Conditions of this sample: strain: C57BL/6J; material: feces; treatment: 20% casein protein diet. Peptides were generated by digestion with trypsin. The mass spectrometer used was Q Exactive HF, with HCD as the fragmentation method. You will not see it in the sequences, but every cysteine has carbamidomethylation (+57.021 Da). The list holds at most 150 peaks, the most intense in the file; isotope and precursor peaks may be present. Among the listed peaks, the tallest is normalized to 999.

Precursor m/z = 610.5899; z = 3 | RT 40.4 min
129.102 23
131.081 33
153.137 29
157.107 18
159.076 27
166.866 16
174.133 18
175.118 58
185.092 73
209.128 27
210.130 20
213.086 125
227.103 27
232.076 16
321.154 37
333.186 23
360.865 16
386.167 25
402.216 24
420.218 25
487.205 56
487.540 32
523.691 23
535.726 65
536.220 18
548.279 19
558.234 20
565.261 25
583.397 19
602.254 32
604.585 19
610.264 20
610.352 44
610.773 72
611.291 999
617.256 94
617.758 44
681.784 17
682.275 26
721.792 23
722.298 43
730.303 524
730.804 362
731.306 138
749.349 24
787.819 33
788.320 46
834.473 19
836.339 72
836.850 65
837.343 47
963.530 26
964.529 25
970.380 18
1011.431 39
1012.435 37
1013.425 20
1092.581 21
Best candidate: GTPDPEYPSDSNQSGTR plus a sodium ion in place of a proton (+21.982 Da), site not determined (highly likely)
Protein: Alkaline phosphatase (Alpi, F8VPQ6) | Neutral mass: 1828.748 Da
Fragment ions: a2 131.081 | y1-H2O 157.107 | b2 159.076 | y1 175.118 | PS internal 185.092 | PD internal 213.086 | PE internal 227.103 | y3 333.186 | y4 420.218 | y9++ 487.205 | y10++ 535.726 | y5 548.279 | precursor-H2O+++ 604.585 | y11++ 617.256 | y11++ 13C 617.758 | y12++ 681.784 | y13-NH3++ 721.792 | y13++ 730.303 | y13++ 13C 730.804 | y13++ 13C2 731.306 | y7 749.349 | y14++ 787.819 | y14++ 13C 788.320 | y15++ 836.339